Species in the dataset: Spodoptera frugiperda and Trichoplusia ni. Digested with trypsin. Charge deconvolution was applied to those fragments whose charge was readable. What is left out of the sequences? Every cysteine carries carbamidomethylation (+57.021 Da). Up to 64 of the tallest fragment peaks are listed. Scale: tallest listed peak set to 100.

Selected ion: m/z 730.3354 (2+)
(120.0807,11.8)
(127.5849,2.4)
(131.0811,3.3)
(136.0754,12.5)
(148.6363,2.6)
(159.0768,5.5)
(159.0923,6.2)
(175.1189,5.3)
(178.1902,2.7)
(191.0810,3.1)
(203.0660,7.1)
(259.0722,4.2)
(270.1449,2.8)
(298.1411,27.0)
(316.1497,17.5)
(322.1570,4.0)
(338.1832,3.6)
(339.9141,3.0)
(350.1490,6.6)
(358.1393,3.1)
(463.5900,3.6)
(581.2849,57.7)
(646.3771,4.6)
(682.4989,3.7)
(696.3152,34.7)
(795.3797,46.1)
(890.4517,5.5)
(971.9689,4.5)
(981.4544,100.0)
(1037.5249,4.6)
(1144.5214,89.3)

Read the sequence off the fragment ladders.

Precursor: m/z 730.3354; charge: 2+; neutral mass: 1458.656 Da.

y series, read from the C-terminus, beginning at water plus a proton (19.018):
y1 175.1189: +156.1011 = R
y2 338.1832: +163.0643 = Y
y4 581.2849: +243.1017 = possibly D + Q, or E + N, or G + W (order not shown)
y5 696.3152: +115.0303 = D
y6 795.3797: +99.0645 = V
y7 981.4544: +186.0747 = W
y8 1144.5214: +163.0670 = Y
MH+ minus the last y ion: 315.14 = an unresolved gap

Stepping through the b ions from the N-terminus, beginning from a proton (1.007):
b2 203.0660: +202.0587 = possibly A + M, or D + S (order not shown)
b3 316.1497: +113.0837 = L/I

From these steps alone: <202.0587>LYWVD<243.1017>YR. Mass does not tell L from I, so L stands for either.

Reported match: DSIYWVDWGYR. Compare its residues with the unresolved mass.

DS weighs 202.059, for the gap of 202.0587.
WG weighs 243.101, for the gap of 243.1017.
Whole peptide: calculated 1458.657 Da, measured 1458.656.

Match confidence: confident
Fragment matches: imm Y 136.0754, imm W 159.0923, y1 175.1189, b2 203.0660, b3-H2O 298.1411, b3 316.1497, int(YW-CO) 322.1570, y2 338.1832, int(YW) 350.1490, y4 581.2849, y5 696.3152, y6 795.3797, y7 981.4544, y8 1144.5214